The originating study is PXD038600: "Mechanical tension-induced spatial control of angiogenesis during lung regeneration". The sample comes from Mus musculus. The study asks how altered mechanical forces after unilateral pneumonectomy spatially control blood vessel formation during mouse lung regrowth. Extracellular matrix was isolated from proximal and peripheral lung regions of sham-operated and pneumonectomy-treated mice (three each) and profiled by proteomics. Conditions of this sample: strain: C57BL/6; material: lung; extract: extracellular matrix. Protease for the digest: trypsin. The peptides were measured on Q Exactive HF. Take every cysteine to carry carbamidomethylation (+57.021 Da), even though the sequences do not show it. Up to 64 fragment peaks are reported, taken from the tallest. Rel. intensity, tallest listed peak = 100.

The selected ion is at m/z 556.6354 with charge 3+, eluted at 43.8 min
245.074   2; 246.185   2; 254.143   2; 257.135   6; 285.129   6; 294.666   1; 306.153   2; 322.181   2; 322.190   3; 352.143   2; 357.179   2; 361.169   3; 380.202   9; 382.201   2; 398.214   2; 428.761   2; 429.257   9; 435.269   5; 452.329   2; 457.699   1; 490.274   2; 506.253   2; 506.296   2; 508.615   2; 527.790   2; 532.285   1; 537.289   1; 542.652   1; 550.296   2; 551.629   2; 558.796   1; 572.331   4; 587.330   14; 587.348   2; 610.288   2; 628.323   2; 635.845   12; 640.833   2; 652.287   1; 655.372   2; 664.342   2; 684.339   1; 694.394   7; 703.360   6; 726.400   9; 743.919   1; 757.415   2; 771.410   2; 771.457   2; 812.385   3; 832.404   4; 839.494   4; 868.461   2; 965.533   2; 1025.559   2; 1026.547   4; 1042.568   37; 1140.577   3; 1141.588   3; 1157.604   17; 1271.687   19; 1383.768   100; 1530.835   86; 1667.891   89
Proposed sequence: HFLLDGELRPLAMR (very high, 99%)
Mods: none | Chemical formula: C75H122N22O19S | Precursor mass error: -8.0 ppm | Precursor neutral mass: 1666.884 Da | Residues whose order the peaks leave open: G6-E7, L8-R9, L11-A12, M13-R14
Annotation: y12 at 1383.768, p at 1667.891, y13 at 1530.835, y9 at 1042.568, y10 at 1157.604, y5 at 587.330, y11(2+) at 635.845, b3-18 at 380.202, y6-17 at 726.400, a2 at 257.135, b2 at 285.129, y7-17 at 839.494, y10-17 M+1 at 1141.588, y10-17 at 1140.577, b7 at 812.385, y13-17(2+) at 757.415, y9-17 at 1025.559, y7(2+) at 428.761, y2 at 306.153, b3 at 398.214, y4 at 490.274, b9-18(2+) at 532.285